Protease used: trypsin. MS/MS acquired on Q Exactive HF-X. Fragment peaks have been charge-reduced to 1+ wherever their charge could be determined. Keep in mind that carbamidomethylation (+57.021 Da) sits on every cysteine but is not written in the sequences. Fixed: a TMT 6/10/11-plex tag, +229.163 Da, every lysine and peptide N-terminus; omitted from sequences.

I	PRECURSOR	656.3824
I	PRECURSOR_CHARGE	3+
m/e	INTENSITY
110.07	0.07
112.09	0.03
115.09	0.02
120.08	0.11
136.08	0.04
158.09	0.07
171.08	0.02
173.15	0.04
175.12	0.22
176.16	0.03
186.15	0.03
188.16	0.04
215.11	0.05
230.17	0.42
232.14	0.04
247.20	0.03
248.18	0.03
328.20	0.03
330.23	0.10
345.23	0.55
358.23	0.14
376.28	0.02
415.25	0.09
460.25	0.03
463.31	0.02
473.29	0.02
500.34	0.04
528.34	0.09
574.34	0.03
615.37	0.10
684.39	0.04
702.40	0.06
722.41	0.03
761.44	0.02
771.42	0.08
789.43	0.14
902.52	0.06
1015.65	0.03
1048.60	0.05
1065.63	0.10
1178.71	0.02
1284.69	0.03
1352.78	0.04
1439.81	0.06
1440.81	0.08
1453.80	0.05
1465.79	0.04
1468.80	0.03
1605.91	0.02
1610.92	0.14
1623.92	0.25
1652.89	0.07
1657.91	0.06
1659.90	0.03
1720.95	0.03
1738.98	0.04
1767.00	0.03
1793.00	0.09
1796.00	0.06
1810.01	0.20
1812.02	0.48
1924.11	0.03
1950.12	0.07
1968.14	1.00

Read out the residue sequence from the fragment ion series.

Precursor (3+) at m/z 656.3824: neutral mass 1966.125 Da.

y series, C-terminal residue first, counted from water plus a proton (19.018):
y1 175.12: +156.10 = R
y2 232.14: +57.02 = G
y3 345.23: +113.09 = L/I
y4 460.25: +115.02 = D
y? 1065.63: +605.38 = unidentified residues
y? 1178.71: +113.08 = L/I
y? 1352.78: +174.07 = a gap consistent with S + S
y? 1439.81: +87.03 = S
Last y ion to whole peptide (MH+): 527.32 = unidentified residues

In the b series, reading runs from the N-terminus and begins at a proton (1.007):
b1 358.23: +357.22 = Q with the terminal +229.16
b2 415.25: +57.02 = G
b3 528.34: +113.09 = L/I
b4 615.37: +87.03 = S
b5 702.40: +87.03 = S
b6 789.43: +87.03 = S
b7 902.52: +113.09 = L/I

That gives QGLSSSL[605.38]DLGR; these steps do not settle the rest. L stands for leucine or isoleucine, which have the same mass.

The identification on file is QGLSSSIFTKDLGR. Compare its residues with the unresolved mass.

605.38: FTK[+229.1629], 605.374 by calculation
The peptide's calculated mass is 1966.125 Da.

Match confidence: 99%
Ions assigned: 112.09 immonium R-NH3 | 120.08 immonium F | 158.09 y1-NH3 | 175.12 y1 | 215.11 y2-NH3 | 230.17 tag ion | 232.14 y2 | 328.20 y3-NH3 | 330.23 a1 | 345.23 y3 | 358.23 b1 | 415.25 b2 | 460.25 y4 | 500.34 a3 | 528.34 b3 | 574.34 TKD internal | 615.37 b4 | 684.39 b5-H2O | 702.40 b5 | 761.44 a6 | 771.42 b6-H2O | 789.43 b6 | 902.52 b7 | 1048.60 y7-NH3 | 1065.63 y7 | 1178.71 y8 | 1352.78 y10 | 1439.81 y11 | 1440.81 y11 isotope | 1605.91 b11-NH3